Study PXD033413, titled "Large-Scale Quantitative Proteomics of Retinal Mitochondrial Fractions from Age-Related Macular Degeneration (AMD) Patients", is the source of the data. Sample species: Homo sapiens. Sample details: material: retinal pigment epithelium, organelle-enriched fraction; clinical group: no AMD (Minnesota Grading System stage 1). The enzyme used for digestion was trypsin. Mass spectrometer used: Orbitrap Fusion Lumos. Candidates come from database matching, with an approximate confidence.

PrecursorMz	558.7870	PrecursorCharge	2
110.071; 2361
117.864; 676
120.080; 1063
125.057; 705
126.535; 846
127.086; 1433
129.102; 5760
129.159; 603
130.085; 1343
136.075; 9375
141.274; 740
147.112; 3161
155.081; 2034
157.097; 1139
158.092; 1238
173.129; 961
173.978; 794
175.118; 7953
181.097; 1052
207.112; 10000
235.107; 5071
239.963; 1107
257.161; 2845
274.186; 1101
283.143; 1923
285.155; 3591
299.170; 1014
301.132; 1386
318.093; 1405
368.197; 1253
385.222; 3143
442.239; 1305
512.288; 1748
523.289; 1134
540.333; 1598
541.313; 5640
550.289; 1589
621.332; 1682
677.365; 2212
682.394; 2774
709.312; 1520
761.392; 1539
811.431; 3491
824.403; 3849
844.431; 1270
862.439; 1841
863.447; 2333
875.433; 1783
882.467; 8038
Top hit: AYAEAVHLDK
Confidence: confident
Mods: none; Formula: C50H77N13O16; Source protein: BBSome complex member BBS4 (BBS4, Q96RK4); Protein positions: 360-369; Precursor neutral mass: 1115.559 Da
Assigned peaks:
* 110.071 = immonium H
* 129.102 = y(1)-H2O
* 130.085 = y(1)-NH3
* 136.075 = immonium Y
* 147.112 = y(1)
* 207.112 = a(2)
* 235.107 = b(2)
* 512.288 = y(4)
* 682.394 = y(6)
* 811.431 = y(7)
* 882.467 = y(8)